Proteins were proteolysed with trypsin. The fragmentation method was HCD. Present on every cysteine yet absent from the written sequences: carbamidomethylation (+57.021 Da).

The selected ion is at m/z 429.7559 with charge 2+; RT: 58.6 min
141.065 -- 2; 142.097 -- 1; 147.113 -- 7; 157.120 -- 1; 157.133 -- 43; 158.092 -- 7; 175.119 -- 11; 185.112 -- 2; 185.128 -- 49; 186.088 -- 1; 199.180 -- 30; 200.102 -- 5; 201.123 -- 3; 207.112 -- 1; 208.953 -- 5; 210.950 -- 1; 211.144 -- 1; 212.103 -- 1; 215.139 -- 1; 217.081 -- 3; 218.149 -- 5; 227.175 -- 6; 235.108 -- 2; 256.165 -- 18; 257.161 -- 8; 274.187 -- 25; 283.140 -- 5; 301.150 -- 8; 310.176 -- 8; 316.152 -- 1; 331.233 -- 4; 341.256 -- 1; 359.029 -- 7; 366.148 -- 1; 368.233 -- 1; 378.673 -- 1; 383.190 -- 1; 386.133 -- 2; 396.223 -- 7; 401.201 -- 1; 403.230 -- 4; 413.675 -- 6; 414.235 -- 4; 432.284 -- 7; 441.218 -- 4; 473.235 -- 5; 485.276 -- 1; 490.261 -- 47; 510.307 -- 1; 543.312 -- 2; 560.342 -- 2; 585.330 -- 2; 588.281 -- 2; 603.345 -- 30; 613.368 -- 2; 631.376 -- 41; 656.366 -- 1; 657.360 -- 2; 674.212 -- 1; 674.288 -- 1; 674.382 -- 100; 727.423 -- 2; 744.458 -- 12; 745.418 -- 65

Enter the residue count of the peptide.
Peptide length = 8 residues.

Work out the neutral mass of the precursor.
M = (m/z − 1.00728) × 2 = 857.497 Da.

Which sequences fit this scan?
IAAISEVR [99%]

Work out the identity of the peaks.
y6 (674.382), y7 (745.418), b2 (185.128), y4 (490.261), a2 (157.133), y5 (603.345), y2 (274.187), b3 (256.165), y1 (175.119), y2-NH3 (257.161), y1-NH3 (158.092), y4-NH3 (473.235), y3 (403.230), int(IS) (201.123), int(SE) (217.081), y6-NH3 (657.360), y6-H2O (656.366), int(SEV) (316.152), int(AISE) (401.201)

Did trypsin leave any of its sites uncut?
Zero missed sites.